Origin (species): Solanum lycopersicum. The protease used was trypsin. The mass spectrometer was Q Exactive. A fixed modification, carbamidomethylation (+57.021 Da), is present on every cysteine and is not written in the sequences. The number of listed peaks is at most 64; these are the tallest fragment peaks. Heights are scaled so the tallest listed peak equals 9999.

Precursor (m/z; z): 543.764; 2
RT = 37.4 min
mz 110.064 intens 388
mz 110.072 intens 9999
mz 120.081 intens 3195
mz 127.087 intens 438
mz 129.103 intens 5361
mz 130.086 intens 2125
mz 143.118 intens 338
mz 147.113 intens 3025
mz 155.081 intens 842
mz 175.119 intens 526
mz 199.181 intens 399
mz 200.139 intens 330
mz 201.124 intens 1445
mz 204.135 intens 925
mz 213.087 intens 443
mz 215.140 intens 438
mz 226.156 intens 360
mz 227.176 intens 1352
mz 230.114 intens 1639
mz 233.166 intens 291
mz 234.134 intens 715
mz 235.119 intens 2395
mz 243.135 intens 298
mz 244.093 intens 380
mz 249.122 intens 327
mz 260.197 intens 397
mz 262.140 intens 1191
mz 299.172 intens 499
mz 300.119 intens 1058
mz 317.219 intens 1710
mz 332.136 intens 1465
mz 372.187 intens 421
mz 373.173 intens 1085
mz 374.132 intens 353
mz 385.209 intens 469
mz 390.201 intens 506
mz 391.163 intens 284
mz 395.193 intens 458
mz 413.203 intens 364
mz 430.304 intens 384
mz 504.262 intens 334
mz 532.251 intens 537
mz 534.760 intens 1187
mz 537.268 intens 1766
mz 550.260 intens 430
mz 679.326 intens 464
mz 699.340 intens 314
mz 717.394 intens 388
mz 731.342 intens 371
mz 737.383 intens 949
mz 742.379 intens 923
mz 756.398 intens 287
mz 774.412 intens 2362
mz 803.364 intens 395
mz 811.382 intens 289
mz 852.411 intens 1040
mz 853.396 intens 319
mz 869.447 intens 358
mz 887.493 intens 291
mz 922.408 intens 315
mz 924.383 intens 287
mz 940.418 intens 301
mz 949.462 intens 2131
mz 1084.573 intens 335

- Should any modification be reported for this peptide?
  No, none to report.

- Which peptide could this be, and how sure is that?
    HPDSIFQDK | confident, 99%

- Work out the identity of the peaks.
  110.07  imm(H)
120.08  imm(F)
129.10  y1-H2O+
130.09  y1-NH3+
147.11  y1+
201.12  internal SI
213.09  internal PD
235.12  b2+
244.09  internal QD
262.14  y2+
300.12  internal PDS
332.14  b3-H2O+
372.19  y3-H2O+
373.17  y3-NH3+
390.20  y3+
391.16  internal FQD
413.20  b7++
532.25  b5-H2O+
534.76  parent-H2O++
537.27  y4+
550.26  b5+
679.33  b6-H2O+
737.38  y6+
852.41  y7+
922.41  b8-H2O+
940.42  b8+
949.46  y8+
Likely interfering peptide: KALENADLGGDRLEK [z=3] - b2+ 200.14, y6+ 717.39, b7+ 742.38, y7+ 774.41, y8+ 887.49